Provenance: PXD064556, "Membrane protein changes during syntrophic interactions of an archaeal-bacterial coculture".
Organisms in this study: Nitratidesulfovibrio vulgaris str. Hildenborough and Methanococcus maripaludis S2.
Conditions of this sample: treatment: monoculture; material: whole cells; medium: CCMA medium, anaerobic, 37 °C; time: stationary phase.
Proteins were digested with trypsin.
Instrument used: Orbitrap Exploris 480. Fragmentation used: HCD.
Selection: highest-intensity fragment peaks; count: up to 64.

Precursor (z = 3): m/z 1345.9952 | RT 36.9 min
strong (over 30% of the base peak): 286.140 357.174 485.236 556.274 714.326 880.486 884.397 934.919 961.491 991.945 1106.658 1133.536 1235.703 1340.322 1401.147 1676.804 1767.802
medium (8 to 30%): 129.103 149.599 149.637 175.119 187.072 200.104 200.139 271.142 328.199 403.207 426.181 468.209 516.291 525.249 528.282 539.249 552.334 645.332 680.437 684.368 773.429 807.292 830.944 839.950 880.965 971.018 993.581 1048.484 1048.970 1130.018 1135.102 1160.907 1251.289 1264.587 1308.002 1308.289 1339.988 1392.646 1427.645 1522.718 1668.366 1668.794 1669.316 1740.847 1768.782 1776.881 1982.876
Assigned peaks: 175.119 = y1 +R | 403.207 = y3 +NN | 516.291 = y4 +I | 645.332 = y5 +E | 773.429 = y6 +K | 961.491 = y8 +GM | 1133.536 = y10 +GD | 1264.587 = y11 +M | 1427.645 = y12 +Y | 714.326 = y12++ | 1767.802 = y15 +PQD | 884.397 = y15++ | 934.919 = y16++ +T | 1982.876 = y17 +N | 991.945 = y17++ | 1048.484 = y18++ +I | 1130.018 = y19++ +Y | 1401.147 = y24++ | 1676.804 = y29++ | 1740.847 = y30++ +K | 187.072 = b2 +DA | 286.140 = b3 +V | 357.174 = b4 +A | 485.236 = b5 +Q | 556.274 = b6 +A | 684.368 = b7 +K | 880.486 = b9 +PV | 993.581 = b10 +L | 1106.658 = b11 +L | 1235.703 = b12 +E | 839.950 = b16++ | 971.018 = b18++ +VY | 1135.102 = b21++ +INT | 1392.646 = y24-NH3++ | 468.209 = b5-NH3 | 539.249 = b6-NH3 | 830.944 = b16-H2O++ | 880.965 = b17-NH3++ | 528.282 = a6 | 1339.988 = parent-H2O+++ | 1340.322 = parent-NH3+++ | 200.104 = int AQ | 200.139 = int AK | 271.142 = int AQA | 328.199 = int QAK
ID: DAVAQAKPVLLEPMQSVYINTPQDYMGDGMKEINNR
Confidence: confident, 99%
Monoisotopic mass: 4034.9540 Da
Intensity explained: 83%
Backbone bonds with an ion: 25 of 35
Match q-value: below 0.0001
Protein: Elongation factor 2 (fusA, Q6LXI2)